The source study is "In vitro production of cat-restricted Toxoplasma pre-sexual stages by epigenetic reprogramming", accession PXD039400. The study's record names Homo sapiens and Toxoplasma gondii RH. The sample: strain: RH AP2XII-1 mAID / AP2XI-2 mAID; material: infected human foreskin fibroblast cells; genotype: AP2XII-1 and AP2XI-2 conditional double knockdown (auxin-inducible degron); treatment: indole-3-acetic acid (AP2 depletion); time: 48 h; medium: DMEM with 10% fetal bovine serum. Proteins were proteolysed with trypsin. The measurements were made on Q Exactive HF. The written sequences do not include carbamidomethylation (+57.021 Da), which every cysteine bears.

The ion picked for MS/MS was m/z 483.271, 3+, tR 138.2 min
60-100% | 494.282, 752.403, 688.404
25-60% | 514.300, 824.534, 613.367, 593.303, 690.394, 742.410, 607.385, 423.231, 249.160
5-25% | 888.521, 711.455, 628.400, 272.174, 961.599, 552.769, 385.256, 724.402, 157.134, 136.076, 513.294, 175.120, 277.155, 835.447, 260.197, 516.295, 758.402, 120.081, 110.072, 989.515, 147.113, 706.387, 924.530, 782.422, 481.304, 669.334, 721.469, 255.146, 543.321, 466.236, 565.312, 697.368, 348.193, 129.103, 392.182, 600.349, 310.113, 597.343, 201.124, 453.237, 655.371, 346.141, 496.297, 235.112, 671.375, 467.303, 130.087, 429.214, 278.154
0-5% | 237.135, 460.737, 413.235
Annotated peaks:
| m/z | ion |
|---|---|
| 175.12 | y1 +R |
| 272.17 | y2 +P |
| 385.26 | y3 +L |
| 514.30 | y4 +E |
| 613.37 | y5 +V |
| 742.41 | y6 +E |
| 513.29 | y9(2+) +AVI |
| 310.11 | b3 +GDH |
| 593.30 | b6 +IAV |
| 706.39 | b7 +I |
| 835.45 | b8 +E |
| 255.15 | y2-NH3 |
| 496.30 | y4-H2O |
| 724.40 | y6-H2O |
| 565.31 | a6 |
| 110.07 | imm. H |
Possible identities: {"GDHIAVIEVELPR": "almost certain"}
Molecular formula: C64H106N18O20
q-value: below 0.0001
Neutral mass: 1446.791 Da